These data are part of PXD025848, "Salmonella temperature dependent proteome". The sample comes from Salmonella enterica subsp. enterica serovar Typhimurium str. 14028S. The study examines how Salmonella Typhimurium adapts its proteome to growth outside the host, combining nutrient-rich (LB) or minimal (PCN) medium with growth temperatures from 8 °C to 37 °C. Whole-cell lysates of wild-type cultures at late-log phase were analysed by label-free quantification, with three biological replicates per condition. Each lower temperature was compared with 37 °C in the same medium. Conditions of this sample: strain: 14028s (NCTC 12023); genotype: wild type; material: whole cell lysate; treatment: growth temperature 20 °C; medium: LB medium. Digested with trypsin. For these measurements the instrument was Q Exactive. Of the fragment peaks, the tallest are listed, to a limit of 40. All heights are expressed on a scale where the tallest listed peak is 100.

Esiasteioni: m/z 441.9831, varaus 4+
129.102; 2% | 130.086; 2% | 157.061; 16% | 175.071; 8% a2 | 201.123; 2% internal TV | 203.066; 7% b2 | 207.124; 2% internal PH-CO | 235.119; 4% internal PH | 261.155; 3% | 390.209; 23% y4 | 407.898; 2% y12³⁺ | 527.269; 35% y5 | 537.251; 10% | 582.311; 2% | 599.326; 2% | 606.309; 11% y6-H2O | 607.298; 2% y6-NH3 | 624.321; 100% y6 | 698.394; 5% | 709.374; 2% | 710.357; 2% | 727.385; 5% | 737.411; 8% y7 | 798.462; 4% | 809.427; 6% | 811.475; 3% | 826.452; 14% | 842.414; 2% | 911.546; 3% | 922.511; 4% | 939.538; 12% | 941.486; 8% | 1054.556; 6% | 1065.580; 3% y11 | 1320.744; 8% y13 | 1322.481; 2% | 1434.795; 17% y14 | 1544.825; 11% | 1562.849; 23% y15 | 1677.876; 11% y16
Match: SDQNVRGATVLPHGTGR (high, 99%)
PTMs: none
Chemical formula: C72H121N27O25
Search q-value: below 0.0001
Observed mass: 1763.903 Da
Stretches of unproven order: G7-V10, G14-R17